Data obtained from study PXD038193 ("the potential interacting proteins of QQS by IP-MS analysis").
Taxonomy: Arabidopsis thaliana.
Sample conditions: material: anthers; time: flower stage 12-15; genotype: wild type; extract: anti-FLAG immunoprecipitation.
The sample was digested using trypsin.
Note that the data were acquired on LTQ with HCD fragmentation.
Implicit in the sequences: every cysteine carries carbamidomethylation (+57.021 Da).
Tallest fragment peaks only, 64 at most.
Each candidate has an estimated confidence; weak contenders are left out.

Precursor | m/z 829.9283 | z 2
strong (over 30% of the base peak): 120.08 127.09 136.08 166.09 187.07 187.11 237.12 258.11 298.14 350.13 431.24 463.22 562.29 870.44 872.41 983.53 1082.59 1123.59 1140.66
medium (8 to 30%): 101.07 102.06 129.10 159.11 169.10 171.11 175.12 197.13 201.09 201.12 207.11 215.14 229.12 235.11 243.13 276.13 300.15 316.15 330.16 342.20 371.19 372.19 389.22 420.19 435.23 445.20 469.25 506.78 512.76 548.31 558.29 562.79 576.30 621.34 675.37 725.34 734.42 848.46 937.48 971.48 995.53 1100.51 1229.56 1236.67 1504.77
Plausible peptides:
* VSPSHILNFQLGEAF | 99%
Calculated monoisotopic mass: 1657.8464 Da | Backbone bonds with an ion: 10 of 14 | Measured neutral mass: 1657.842 Da | Stretches of unproven order: V1-S2, P3-S4, H5-I6, G12-E13
Fragment annotation: 101.07 is immonium Q | 102.06 is immonium E | 120.08 is immonium F | 159.11 is a2 | 166.09 is y1 | 169.10 is b2-18 | 187.11 is b2 | 237.12 is y2 | 258.11 is internal GEA | 300.15 is internal LGE | 371.19 is b4 | 389.22 is internal FQL | 621.34 is b6 | 734.42 is b7 | 848.46 is b8 | 995.53 is b9 | 1123.59 is b10 | 1236.67 is b11